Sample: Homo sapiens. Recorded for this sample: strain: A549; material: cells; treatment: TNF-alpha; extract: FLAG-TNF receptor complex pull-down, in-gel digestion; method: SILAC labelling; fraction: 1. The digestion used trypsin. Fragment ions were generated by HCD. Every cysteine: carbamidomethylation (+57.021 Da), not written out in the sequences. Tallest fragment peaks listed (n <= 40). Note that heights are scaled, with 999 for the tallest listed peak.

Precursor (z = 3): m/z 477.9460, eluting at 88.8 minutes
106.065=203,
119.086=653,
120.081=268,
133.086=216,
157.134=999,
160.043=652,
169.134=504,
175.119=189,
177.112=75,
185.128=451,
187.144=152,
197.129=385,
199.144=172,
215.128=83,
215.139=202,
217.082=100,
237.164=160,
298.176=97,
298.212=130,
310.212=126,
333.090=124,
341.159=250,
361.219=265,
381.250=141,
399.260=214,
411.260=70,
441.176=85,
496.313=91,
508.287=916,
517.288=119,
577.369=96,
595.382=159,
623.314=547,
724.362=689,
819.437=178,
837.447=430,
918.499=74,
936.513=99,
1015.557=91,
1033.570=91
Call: AILTPVLTDFSVR 99%
Calculated mass: 1430.8133 Da
Backbone bonds with an ion: 10 of 12
Protein: Intermembrane lipid transfer protein VPS13B (VPS13B, Q7Z7G8)
Taxon: Homo sapiens
Order taken from the database: A1-I2, S11-V12
What each peak is:
ion	m/z
y1	175.119
y3	361.219
y4	508.287
y5	623.314
y6	724.362
y7	837.447
y8	936.513
y9	1033.570
y9++	517.288
b2	185.128
b3	298.212
b4	399.260
b5	496.313
b6	595.382
y7-H2O	819.437
y8-H2O	918.499
y9-H2O	1015.557
b4-H2O	381.250
b6-H2O	577.369
a2	157.134
internal PV-CO	169.134
internal LT-CO	187.144
internal PV	197.129
internal LT	215.139
internal TD	217.082
internal TPV	298.176
internal PVL	310.212
internal LTPV	411.260
imm F	120.081